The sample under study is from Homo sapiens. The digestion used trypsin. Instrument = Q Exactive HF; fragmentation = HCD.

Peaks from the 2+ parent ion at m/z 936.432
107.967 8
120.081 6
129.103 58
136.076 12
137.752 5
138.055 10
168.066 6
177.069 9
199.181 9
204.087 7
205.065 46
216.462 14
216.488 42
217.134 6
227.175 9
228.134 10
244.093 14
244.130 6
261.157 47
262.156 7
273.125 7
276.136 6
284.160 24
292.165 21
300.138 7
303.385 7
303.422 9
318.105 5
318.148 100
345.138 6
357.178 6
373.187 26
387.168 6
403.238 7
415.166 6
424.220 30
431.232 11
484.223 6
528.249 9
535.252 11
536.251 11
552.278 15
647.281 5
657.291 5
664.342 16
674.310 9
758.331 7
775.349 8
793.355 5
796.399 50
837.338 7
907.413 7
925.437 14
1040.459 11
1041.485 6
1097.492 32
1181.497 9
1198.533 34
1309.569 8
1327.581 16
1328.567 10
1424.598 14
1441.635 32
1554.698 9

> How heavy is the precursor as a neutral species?
1870.849 Da, which is the difference m/z − 1.00728 multiplied by 2.

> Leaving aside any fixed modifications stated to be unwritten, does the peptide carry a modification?
No modification to report.

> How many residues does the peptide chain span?
Length: 16 residues.

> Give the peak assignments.
y2	261.157
y3	424.220
y4	552.278
y6	796.399
y7	925.437
y8	1040.459
y9	1097.492
y10	1198.533
y11	1327.581
y12	1441.635
y13	1554.698
b2	205.065
b3	318.148
b4	431.232
b6	674.310
y2-NH3	244.130
y4-NH3	535.252
y10-NH3	1181.497
y11-H2O	1309.569
y12-NH3	1424.598
b3-H2O	300.138
b5-NH3	528.249
b6-NH3	657.291
b7-NH3	758.331
a2	177.069
a4	403.238
int LL-CO	199.181
int LL	227.175
int LN	228.134
int NE	244.093
int FQ	276.136
int YK	292.165
int NET	345.138
int LNE	357.178
int PFQ	373.187
int PFQY	536.251
int PFQYK	664.342
immonium F	120.081
immonium Y	136.076

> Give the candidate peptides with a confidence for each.
TCLLNETGDEPFQYKN (almost certain, 99%)

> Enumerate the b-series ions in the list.
b2, b3, b4 and b6.